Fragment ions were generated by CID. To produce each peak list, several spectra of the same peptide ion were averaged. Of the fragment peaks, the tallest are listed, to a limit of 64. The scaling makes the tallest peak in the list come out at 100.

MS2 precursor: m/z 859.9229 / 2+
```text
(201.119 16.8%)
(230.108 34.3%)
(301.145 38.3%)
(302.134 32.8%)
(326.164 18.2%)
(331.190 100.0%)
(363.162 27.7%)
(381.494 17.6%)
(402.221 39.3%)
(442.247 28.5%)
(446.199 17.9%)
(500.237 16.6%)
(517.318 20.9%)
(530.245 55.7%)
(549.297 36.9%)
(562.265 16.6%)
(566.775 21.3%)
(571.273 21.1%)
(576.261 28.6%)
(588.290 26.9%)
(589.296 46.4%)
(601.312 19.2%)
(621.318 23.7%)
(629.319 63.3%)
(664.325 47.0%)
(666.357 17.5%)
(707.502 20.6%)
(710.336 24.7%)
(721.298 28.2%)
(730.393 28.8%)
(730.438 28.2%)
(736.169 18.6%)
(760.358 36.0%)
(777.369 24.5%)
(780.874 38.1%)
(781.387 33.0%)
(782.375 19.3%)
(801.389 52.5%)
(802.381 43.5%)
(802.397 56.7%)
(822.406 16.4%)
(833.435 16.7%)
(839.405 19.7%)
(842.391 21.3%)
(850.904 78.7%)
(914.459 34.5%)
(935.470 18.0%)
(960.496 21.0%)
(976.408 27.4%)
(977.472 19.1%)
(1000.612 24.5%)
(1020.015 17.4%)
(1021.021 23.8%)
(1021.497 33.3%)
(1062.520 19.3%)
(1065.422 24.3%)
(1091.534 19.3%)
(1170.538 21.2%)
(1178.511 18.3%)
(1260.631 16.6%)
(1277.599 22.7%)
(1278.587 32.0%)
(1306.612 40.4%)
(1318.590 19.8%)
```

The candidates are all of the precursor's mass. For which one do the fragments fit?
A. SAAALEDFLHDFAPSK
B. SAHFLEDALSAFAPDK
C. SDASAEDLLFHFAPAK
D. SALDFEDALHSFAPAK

SAAALEDFLHDFAPSK, candidate A. The b and y ion matches total 10 for A, 1 for B, 0 for C and 1 for D.

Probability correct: 0.99
Matched peaks: b3 = 230.11, b4 = 301.15, y3 = 331.19, y4 = 402.22, y5 = 549.30, y6 = 664.33, y14^2+ = 780.87, y14^2+ isotope = 781.39, y7 = 801.39, y7 isotope = 802.38, p-H2O^2+ = 850.90, y8 = 914.46, b11 = 1170.54